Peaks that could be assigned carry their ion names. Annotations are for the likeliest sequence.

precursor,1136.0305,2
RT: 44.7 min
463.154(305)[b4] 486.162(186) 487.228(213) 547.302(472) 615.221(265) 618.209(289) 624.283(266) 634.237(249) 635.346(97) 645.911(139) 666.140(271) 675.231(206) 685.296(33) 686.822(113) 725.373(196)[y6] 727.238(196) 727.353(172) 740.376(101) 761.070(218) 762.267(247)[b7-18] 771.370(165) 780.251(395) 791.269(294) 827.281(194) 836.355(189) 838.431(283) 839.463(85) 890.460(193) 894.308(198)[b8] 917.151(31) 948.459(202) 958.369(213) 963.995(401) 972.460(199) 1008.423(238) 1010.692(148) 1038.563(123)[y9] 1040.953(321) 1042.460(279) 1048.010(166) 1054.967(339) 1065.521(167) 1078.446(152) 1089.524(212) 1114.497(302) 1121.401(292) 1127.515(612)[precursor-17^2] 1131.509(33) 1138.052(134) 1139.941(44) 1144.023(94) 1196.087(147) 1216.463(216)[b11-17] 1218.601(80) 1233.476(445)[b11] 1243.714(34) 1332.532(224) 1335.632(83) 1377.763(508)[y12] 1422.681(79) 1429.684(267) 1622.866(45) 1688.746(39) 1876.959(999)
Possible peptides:
1. MESDSTENPEIVTLNYGMLK - 60%
Neutral mass: 2270.046 Da

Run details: Species of origin: Flavobacterium johnsoniae. Outer membrane fractions of Flavobacterium johnsoniae wild type and lolA1 or lolB1 deletion strains grown in rich CYE medium were compared by label-free proteomics. The aim was to see which outer membrane proteins and lipoproteins, especially gliding and Type IX secretion components, depend on LolA1 and LolB1. The protein sample was treated with trypsin for digestion. Instrument: timsTOF Pro.